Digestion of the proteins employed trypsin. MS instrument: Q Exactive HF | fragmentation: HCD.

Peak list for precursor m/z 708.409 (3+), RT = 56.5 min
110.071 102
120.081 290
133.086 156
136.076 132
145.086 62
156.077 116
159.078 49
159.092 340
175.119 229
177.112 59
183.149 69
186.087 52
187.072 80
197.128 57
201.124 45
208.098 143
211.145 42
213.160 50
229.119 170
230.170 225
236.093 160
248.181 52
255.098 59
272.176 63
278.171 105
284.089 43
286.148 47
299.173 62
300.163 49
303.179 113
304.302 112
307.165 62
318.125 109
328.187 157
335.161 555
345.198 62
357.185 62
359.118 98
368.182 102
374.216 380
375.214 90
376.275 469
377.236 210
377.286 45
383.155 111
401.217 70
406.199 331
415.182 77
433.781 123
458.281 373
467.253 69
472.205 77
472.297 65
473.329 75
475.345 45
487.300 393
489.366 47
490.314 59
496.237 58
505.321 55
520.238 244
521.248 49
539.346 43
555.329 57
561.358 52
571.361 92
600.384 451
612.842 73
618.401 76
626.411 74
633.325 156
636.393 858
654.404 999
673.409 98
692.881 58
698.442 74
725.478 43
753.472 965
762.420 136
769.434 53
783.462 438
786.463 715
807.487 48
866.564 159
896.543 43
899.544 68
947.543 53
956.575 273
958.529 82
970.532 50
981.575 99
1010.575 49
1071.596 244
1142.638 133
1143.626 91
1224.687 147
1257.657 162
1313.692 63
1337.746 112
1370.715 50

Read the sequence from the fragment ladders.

A neutral mass of 2122.205 Da follows from the precursor at m/z 708.409 with charge 3+.

Beginning at water plus a proton (19.018), read the y ions from the C-terminus:
y1 175.119: +156.101 = R
y2 303.179: +128.060 = Q
y3 374.216: +71.037 = A
y4 487.300: +113.084 = L/I
y5 600.384: +113.084 = L/I
y6 786.463: +186.079 = W
y7 899.544: +113.081 = L/I
y8 956.575: +57.031 = G
y9 1071.596: +115.021 = D
y10 1142.638: +71.042 = A
y11 1257.657: +115.019 = D
What remains between the final y ion and the whole peptide (MH+)? 865.56 = a gap that this step does not resolve

In the b series, reading runs from the N-terminus and begins at a proton (1.007):
b1 345.198: +344.191 = D with the terminal +229.16
b2 458.281: +113.083 = L/I
b3 555.329: +97.048 = P
b4 654.404: +99.075 = V
b5 753.472: +99.068 = V
b6 866.564: +113.092 = L/I
b7 981.575: +115.011 = D
b(n) 1337.746: +356.171 = a gap that this step does not resolve

The peptide that matches is [TMT6plex]-DIPVVIDADGLWLIAQR, with a calculated mass of 2122.199 Da. These steps cannot tell L from I.

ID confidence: very strong
Labelled peaks: 159.078 internal DA-28, 159.092 imm(W), 175.119 y1, 183.149 internal IP-28, 187.072 internal DA, 197.128 internal PV, 201.124 internal ID-28, 211.145 internal IP, 213.160 internal VI, 229.119 internal ID, 230.170 whole tag, 286.148 y2-17, 303.179 y2, 328.187 internal VID, 345.198 b1, 357.185 y3-17, 359.118 internal DADG, 374.216 y3, 415.182 internal IDAD, 458.281 b2, 487.300 y4, 555.329 b3, 600.384 y5, 626.411 a4, 636.393 b4-18, 654.404 b4, 725.478 a5, 753.472 b5, 769.434 y6-17, 786.463 y6, 866.564 b6, 899.544 y7, 956.575 y8, 981.575 b7, 1071.596 y9, 1142.638 y10, 1224.687 b10, 1257.657 y11, 1337.746 b11